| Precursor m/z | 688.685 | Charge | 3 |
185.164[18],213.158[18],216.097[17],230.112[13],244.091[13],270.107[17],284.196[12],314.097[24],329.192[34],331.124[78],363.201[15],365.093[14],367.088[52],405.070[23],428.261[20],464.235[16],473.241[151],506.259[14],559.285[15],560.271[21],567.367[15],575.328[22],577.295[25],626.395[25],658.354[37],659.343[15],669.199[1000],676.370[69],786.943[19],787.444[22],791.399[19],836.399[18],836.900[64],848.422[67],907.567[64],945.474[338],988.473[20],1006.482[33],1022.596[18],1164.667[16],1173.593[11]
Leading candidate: QTLYAVSQDLPGDTFVGPR
Reliability: very high, 99%
Not ruled out: none in contention
Elemental formula: C92H142N24O30
Theoretical neutral mass: 2063.0324 Da
Share of listed intensity explained: 41%
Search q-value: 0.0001
Measured neutral mass: 2063.033 Da
Assigned peaks: 945.474 is y9 | 473.241 is y9++ | 331.124 is internal-SQD | 676.370 is b6 | 848.422 is y8 | 658.354 is b6-H2O | 329.192 is y3 | 1006.482 is b9 | 577.295 is b5 | 575.328 is y5 | 560.271 is b5-NH3 | 428.261 is y4 | 988.473 is b9-H2O | 791.399 is y7 | 270.107 is internal-PGD | 464.235 is y9-H2O++ | 659.343 is b6-NH3 | 559.285 is b5-H2O | 506.259 is b4 | 230.112 is b2 | 1173.593 is y11

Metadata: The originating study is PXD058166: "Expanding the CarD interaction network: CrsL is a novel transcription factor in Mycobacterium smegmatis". Organism of origin: Mycolicibacterium smegmatis. The sample: material: cells; genotype: ApeB-FLAG; treatment: anhydrotetracycline induction; dose: 10 ng/mL anhydrotetracycline; time: stationary phase (24 h); medium: Middlebrook 7H9 with 0.2% glycerol and 0.05% Tween 80; extract: anti-FLAG immunoprecipitation eluate. The digesting enzyme was trypsin. Note that the data were acquired on Orbitrap Fusion Lumos with HCD fragmentation.